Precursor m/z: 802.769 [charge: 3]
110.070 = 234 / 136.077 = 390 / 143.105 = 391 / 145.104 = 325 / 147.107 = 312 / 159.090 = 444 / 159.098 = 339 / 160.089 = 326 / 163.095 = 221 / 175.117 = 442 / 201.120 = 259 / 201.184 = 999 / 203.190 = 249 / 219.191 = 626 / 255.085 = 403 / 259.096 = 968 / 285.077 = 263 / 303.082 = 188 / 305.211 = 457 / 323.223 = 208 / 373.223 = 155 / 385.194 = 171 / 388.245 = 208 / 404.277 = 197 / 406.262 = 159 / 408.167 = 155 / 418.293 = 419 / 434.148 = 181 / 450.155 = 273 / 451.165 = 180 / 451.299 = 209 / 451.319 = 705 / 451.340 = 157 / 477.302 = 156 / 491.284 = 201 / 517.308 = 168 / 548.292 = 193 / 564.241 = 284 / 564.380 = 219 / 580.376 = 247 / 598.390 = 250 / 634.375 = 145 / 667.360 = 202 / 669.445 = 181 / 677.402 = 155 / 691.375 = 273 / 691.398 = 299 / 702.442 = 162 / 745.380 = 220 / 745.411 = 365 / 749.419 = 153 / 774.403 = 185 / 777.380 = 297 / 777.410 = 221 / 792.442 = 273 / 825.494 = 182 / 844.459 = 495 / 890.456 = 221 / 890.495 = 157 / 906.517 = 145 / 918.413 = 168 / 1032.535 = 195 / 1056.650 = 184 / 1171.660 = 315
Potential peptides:
1. (itraq8)-TAVDTWGTVDVLVNNAGITR, good, 90%
Modified residues: an iTRAQ 8-plex tag on the N-terminus
Monoisotopic mass: 2405.2857 Da
Intensity explained: 18%
Neutral mass: 2405.285 Da
Order taken from the database: V3-D4, W6-V9, D10-L12, V13-N15, A16-T19
Annotation:
159.090: imm. W
175.117: y1
305.211: whole tag
406.262: b1
477.302: b2
517.308: y5
691.398: b4
792.442: b5
844.459: y8
1171.660: y11

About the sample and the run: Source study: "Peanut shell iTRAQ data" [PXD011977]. The sample was taken from Arachis hypogaea. Sample conditions: run type: fraction series; material: shell; extract: high-pH reversed-phase peptide fraction; itraq channels: mixed treatment conditions. Proteolysis: trypsin. Spectra from TripleTOF 5600.